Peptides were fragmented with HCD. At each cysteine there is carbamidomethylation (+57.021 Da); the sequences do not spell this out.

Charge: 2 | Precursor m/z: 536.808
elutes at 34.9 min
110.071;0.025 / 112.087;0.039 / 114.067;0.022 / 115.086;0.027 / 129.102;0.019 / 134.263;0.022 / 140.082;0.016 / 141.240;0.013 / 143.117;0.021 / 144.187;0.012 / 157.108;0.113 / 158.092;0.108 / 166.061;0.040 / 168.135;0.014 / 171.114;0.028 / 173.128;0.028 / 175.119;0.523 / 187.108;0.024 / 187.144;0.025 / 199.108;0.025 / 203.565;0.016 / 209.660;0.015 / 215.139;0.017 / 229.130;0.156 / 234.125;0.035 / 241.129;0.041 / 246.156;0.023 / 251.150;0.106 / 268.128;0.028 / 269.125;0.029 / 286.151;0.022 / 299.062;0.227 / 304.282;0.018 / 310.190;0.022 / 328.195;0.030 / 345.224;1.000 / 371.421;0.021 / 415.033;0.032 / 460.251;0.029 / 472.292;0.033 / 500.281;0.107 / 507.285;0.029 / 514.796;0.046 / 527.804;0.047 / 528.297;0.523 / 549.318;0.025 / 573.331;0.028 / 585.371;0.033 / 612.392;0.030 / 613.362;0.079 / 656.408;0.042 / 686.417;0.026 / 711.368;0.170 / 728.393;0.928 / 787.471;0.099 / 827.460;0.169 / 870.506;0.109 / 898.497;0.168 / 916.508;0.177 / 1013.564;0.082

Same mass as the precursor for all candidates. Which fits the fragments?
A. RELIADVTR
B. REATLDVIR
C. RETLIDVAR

Result: C, RETLIDVAR. The b and y ion matches total 5 for A, 5 for B and 14 for C.

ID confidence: firm
Interpreted peaks: y1 = 175.119 | y2 = 246.156 | y3 = 345.224 | y4 = 460.251 | y5 = 573.331 | y6 = 686.417 | y7 = 787.471 | y8 = 916.508 | b2 = 286.151 | b4 = 500.281 | b5 = 613.362 | b6 = 728.393 | b7 = 827.460 | b8 = 898.497 | y1-H2O = 157.108 | y1-NH3 = 158.092 | y2-NH3 = 229.130 | y3-NH3 = 328.195 | b2-NH3 = 269.125 | b6-NH3 = 711.368 | a5 = 585.371 | a8 = 870.506 | prec-H2O 2+ = 527.804 | prec-NH3 2+ = 528.297 | int VA-CO = 143.117 | int VA = 171.114 | int TL-CO = 187.144 | int TL = 215.139 | imm(R-NH3) = 112.087